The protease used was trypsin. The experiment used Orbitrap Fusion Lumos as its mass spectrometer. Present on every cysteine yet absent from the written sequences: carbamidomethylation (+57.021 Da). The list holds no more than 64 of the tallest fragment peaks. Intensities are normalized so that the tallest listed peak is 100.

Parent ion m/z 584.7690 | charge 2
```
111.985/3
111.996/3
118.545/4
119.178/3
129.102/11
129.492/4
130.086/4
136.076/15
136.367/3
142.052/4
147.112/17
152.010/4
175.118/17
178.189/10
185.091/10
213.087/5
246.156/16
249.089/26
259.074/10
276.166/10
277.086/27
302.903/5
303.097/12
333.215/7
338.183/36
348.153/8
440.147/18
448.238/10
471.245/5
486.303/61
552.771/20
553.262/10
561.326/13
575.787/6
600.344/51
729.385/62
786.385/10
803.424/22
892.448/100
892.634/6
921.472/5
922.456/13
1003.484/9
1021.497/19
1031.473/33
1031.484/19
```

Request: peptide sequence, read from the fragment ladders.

Precursor m/z 584.7690, charge 2+, neutral mass 1167.523 Da.

y series, read from the C-terminus, starting from water plus a proton (19.018):
y1 175.118: +156.100 = R
y2 276.166: +101.048 = T
y4 486.303: +210.137 = a gap, perhaps L/I + P
y5 600.344: +114.041 = N
y6 729.385: +129.041 = E
y7 892.448: +163.063 = Y
y8 1021.497: +129.049 = E
What is left from the last y ion to MH+: 147.03 = M(+15.99)

b ladder (N-terminus first), start = proton (1.007):
b2 277.086: +276.079 = a gap, perhaps E + M(+15.99)
b3 440.147: +163.061 = Y

The steps fix M[Oxidation]EYEN[210.137 Da]TR, where a mass stands for residues that they leave open.

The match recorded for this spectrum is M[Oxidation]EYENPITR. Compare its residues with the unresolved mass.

PI weighs 210.137, for the gap of 210.137.
Its calculated mass is 1167.523 Da, and the precursor gives 1167.523.

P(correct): 0.99
Fragment ions:
y7+ 892.448
y6+ 729.385
y4+ 486.303
y5+ 600.344
b2+ 277.086
a2+ 249.089
prec-CH4SO++ 552.771
y8+ 1021.497
b3+ 440.147
y1+ 175.118
imm Y 136.076
y2+ 276.166
b2-H2O+ 259.074
y8-H2O+ 1003.484
b2-CH4SO+ 213.087